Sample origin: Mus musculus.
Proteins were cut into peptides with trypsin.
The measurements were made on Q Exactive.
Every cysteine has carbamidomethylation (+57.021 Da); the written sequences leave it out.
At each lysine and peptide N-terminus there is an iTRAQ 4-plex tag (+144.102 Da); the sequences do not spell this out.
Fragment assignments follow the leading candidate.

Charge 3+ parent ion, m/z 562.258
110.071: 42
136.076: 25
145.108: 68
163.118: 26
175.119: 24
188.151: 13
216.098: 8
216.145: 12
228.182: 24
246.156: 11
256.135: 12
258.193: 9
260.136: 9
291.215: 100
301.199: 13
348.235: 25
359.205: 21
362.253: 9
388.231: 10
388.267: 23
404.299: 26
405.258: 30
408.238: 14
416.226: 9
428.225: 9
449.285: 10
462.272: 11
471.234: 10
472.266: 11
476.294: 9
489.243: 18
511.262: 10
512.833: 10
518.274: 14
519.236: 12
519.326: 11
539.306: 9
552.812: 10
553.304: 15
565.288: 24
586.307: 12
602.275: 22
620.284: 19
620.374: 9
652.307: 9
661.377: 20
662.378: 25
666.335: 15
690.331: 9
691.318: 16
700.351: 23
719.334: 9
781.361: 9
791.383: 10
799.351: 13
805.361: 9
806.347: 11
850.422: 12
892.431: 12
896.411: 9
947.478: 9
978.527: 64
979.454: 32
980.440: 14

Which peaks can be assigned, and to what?
ion	m/z
imm H	110.071
imm Y	136.076
tag ion	145.108
a1	188.151
b1	216.145
y1	291.215
b4-H2O	471.234
b4	489.243
b5	652.307
y5	799.351
y6	896.411

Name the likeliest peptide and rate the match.
ADSAYHPSCTCK
Match confidence: almost certain, 99%

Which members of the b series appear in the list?
b1, b4 and b5.